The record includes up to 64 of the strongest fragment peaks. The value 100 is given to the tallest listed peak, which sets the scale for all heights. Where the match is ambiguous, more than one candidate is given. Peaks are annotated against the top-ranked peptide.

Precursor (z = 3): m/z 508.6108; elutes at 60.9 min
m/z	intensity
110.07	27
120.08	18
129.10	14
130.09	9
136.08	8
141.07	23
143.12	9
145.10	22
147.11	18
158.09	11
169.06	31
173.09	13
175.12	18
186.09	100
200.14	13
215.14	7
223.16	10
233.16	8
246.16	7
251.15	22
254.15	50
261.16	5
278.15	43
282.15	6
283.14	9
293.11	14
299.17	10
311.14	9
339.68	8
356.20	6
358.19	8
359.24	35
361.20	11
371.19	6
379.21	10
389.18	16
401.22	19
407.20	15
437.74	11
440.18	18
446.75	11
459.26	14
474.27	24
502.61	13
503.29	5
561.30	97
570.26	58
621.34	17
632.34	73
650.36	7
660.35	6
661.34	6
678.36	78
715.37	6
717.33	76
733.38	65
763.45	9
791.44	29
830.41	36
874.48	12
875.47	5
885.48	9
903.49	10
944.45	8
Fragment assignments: no assignments
Proposed peptide: unidentified
Neutral mass: 1522.811 Da

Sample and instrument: Source species: Methylocystis hydrogenophila. Sample details: strain: SC2; material: cells. The peptides come from proteins digested with trypsin. The mass spectrometer was Q Exactive.